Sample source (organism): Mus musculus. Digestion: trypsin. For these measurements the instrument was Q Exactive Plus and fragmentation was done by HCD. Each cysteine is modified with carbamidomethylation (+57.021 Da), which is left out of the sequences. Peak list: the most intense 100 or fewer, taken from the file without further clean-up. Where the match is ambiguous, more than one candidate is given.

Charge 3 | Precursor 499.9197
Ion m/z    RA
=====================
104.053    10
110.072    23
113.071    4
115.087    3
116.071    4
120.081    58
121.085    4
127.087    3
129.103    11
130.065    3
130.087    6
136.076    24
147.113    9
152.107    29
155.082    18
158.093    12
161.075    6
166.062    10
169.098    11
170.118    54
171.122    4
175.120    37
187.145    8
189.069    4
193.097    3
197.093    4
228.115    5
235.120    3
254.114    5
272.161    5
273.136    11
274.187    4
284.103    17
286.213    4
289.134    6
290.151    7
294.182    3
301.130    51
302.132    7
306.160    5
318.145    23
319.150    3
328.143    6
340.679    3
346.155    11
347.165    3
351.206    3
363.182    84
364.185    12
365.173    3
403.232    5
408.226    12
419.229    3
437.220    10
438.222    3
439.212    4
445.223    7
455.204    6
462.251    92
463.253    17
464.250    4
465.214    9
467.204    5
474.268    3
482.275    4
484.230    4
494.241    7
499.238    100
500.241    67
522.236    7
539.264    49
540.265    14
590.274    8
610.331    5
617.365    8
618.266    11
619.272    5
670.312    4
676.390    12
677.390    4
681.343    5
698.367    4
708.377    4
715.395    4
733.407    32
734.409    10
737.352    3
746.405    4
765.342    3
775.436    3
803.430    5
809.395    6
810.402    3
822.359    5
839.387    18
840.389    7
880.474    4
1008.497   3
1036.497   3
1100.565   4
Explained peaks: {"104.053": "imm M", "110.072": "imm H", "120.081": "imm F", "121.085": "imm F iso1", "127.087": "internal-PG-CO", "136.076": "imm Y", "155.082": "internal-PG", "158.093": "y1-NH3", "161.075": "internal-GM-CO", "175.120": "y1", "189.069": "internal-GM", "235.120": "internal-HP", "272.161": "internal-GK[hydroxyisobutyryl]", "273.136": "a2", "289.134": "y2-NH3", "301.130": "b2", "302.132": "b2 iso1", "306.160": "y2", "318.145": "internal-PGY", "319.150": "internal-PGY iso1", "346.155": "y3-NH3", "363.182": "y3", "364.185": "y3 iso1", "419.229": "internal-FGK[hydroxyisobutyryl]", "445.223": "y4-NH3", "455.204": "b4", "462.251": "y4", "463.253": "y4 iso1", "465.214": "internal-PGYF", "494.241": "p-NH3 3+", "522.236": "internal-PGYFG", "590.274": "a5", "618.266": "b5", "619.272": "b5 iso1", "676.390": "y5", "677.390": "y5 iso1", "733.407": "y6", "734.409": "y6 iso1", "765.342": "b6", "822.359": "b7", "880.474": "y7", "1008.497": "a8", "1036.497": "b8", "1100.565": "y9"}
Candidate sequences:
- YHPGYFGK[hydroxyisobutyryl]VGMR (probable, 90%)
Modifications: hydroxyisobutyrylation on K8; Calculated monoisotopic mass: 1496.7235 Da; Matched intensity: 53%; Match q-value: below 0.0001; Observed mass: 1496.737 Da; Residues whose order the peaks leave open: Y1-H2